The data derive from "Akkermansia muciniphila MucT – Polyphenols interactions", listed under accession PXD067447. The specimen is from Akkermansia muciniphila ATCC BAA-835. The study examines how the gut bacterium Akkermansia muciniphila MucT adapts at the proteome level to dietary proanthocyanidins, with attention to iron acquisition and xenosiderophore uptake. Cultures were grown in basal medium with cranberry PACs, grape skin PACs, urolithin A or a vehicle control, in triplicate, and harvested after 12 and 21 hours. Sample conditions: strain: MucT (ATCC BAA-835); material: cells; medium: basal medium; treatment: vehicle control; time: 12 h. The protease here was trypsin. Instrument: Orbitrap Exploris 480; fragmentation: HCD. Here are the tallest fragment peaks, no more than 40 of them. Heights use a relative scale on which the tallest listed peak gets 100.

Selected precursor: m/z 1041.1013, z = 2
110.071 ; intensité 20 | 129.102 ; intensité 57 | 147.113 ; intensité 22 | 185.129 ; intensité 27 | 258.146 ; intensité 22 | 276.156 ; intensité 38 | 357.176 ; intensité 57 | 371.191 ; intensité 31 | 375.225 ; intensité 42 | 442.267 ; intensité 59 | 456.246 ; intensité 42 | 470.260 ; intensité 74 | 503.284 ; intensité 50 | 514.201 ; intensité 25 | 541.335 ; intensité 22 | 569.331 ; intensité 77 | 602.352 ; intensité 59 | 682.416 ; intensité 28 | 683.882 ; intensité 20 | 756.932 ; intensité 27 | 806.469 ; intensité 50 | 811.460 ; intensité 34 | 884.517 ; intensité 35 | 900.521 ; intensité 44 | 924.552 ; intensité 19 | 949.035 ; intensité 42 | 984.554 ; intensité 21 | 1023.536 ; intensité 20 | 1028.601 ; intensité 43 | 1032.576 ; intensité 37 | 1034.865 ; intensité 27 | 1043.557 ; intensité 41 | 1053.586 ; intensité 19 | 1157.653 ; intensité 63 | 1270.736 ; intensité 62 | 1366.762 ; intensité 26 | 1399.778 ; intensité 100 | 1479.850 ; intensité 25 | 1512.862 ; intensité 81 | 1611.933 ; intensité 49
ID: IAEGVVIELEKNAIVQVEK
Reliability: very strong
Theoretical neutral mass: 2080.1780 Da
Intensity explained: 92%
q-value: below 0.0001
From protein: Sec translocon accessory complex subunit YajC (Amuc_0275, B2UMR1)
Position in protein: 92-110
Organism: Akkermansia muciniphila
Measured neutral mass: 2080.188 Da
Residues the ladder does not order: N12-A13
Ions assigned: 129.10 is y1-H2O, 147.11 is y1, 185.13 is b2, 258.15 is y2-H2O, 276.16 is y2, 357.18 is int(QVE), 371.19 is b4, 375.23 is y3, 442.27 is a5, 456.25 is int(VQVE), 470.26 is b5, 503.28 is y4, 541.34 is a6, 569.33 is b6, 602.35 is y5, 682.42 is b7, 683.88 is b13^2, 756.93 is y13^2, 806.47 is y14^2, 811.46 is b8, 884.52 is y16^2, 900.52 is y8, 924.55 is b9, 949.04 is y17^2, 984.55 is y18^2, 1028.60 is y9, 1032.58 is precursor-NH3^2, 1053.59 is b10, 1157.65 is y10, 1270.74 is y11, 1366.76 is b13, 1399.78 is y12, 1479.85 is b14, 1512.86 is y13, 1611.93 is y14